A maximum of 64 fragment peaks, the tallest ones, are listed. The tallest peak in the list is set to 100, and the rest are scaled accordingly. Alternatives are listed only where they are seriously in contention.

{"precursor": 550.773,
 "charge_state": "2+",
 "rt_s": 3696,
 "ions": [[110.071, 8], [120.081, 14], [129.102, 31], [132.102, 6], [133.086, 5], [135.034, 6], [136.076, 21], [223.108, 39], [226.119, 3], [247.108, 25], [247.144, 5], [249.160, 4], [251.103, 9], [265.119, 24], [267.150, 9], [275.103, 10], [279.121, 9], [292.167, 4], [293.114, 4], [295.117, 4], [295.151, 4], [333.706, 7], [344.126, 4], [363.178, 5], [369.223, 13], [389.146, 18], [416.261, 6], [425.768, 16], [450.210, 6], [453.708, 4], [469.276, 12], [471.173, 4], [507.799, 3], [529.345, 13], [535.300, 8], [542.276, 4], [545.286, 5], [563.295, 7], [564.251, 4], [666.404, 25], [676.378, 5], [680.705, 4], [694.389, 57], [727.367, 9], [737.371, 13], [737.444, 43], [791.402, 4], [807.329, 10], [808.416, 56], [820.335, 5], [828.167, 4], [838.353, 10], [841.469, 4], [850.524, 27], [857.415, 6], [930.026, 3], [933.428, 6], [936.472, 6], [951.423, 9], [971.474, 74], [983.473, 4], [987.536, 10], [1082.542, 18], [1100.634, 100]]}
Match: EYNPQHSLL
Est. probability: 0.99
Modified residues: none
Molecular formula: C49H73N13O16
Monoisotopic mass: 1099.5298 Da
Intensity explained: 23%
Bonds covered: 4 of 8
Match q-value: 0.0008
Protein's organism: Homo sapiens
Observed mass: 1099.531 Da
Order not shown by the fragments: E1-Y2, P4-Q5, H6-L8
Annotated peaks: 110.071: immonium H, 132.102: y1+, 136.076: immonium Y, 265.119: a2+, 275.103: b2-H2O+, 293.114: b2+, 363.178: int. PQH, 389.146: b3-H2O+, 450.210: int. PQHS, 469.276: y4+, 563.295: int. PQHSL, 676.378: y6-H2O+, 694.389: y6+, 791.402: y7-NH3+, 838.353: b7-H2O+, 951.423: b8-H2O+
Probably mixed in: SYIAHLRQI (2+, m/z 550.81): 251.103: b2+, 416.261: y3+, 529.345: y4+, 666.404: y5+, 737.444: y6+, 841.469: b7+, 850.524: y7+

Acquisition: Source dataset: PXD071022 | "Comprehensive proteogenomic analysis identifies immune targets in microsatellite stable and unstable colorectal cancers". Sample origin: Homo sapiens. Sample conditions: material: primary tumor tissue (colon); clinical group: mucinous adenocarcinoma; extract: HLA class I peptides (W6/32 immunoprecipitation). Enzyme: none (no digestion step). Measurements were performed with Orbitrap Ascend as the instrument.